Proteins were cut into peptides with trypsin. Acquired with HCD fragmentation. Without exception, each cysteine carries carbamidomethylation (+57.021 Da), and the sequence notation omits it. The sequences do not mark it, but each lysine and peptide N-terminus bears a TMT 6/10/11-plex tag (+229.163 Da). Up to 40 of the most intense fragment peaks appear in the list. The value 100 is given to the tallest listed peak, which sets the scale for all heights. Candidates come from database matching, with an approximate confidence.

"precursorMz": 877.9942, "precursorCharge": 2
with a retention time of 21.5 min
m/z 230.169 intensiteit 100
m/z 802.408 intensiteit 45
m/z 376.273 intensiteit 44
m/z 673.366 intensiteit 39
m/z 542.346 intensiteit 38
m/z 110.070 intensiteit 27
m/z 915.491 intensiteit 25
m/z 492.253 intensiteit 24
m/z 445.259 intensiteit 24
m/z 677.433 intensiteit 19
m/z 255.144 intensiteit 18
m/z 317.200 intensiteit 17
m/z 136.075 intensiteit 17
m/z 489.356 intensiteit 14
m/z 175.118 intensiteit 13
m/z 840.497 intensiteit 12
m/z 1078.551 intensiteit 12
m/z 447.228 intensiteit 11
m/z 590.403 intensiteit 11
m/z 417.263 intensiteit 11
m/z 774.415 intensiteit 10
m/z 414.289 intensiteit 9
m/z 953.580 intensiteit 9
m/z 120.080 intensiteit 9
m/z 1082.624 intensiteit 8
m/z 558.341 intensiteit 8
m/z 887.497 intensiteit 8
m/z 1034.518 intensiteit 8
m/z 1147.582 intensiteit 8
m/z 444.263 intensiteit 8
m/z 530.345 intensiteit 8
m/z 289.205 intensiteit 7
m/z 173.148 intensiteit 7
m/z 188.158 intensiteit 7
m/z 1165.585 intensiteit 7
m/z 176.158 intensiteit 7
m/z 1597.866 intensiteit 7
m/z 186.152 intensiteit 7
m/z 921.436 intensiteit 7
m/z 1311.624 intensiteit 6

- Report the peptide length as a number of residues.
  11 residues long.

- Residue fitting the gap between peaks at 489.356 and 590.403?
  The distance between the peaks is 101.047, which fits the residue mass of threonine (T), 101.048.

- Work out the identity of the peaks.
  136.08 -> imm(Y) | 230.17 -> whole tag | 289.21 -> a1 | 317.20 -> b1 | 376.27 -> y1 | 417.26 -> a2 | 445.26 -> b2 | 489.36 -> y2 | 530.35 -> a3 | 558.34 -> b3 | 590.40 -> y3 | 673.37 -> b4 | 677.43 -> y4 | 774.42 -> a5 | 802.41 -> b5 | 840.50 -> y5 | 887.50 -> a6 | 915.49 -> b6 | 953.58 -> y6 | 1078.55 -> b7 | 1082.62 -> y7 | 1147.58 -> b8-H2O | 1165.59 -> b8

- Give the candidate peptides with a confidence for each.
  SQIDELYSTIK
Match probability: 99%